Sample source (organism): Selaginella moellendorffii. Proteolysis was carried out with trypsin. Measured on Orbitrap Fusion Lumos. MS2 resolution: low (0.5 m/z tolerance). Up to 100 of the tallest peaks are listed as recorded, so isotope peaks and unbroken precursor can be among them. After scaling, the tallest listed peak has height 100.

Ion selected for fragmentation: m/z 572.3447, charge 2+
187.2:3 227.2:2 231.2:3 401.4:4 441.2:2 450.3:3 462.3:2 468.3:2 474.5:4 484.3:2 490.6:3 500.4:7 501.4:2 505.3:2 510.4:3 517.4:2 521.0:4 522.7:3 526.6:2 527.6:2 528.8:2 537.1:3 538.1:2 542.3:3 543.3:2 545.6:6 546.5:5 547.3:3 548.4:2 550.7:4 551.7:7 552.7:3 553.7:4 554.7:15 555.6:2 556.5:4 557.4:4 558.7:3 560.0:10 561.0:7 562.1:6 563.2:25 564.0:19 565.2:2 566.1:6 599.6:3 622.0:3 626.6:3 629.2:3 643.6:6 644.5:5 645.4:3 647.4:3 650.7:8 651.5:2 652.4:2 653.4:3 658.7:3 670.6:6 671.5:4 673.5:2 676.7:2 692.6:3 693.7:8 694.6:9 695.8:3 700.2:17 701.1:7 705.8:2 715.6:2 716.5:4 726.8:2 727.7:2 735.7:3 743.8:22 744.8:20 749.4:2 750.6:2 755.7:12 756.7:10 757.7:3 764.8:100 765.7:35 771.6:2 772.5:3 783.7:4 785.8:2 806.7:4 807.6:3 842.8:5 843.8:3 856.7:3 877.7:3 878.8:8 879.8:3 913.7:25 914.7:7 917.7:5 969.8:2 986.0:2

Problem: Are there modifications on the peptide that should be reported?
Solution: None.

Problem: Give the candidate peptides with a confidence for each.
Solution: ASSDLAVVILR
Match probability: 0.90
Close rivals: n/a

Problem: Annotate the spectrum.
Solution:
563.2,prec-H2O²⁺
743.8,b8
500.4,y4
545.6,b6
670.6,y6
401.4,y3
783.7,y7
474.5,b5
599.6,y5
856.7,b9
626.6,b7-H2O
501.4,y4 M+1

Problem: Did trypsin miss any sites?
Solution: None were missed.

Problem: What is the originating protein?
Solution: NAD-dependent epimerase/dehydratase domain-containing protein (SELMODRAFT_429034, D8T4U8), residues 236 to 246; number of other genes with the same peptide: 1.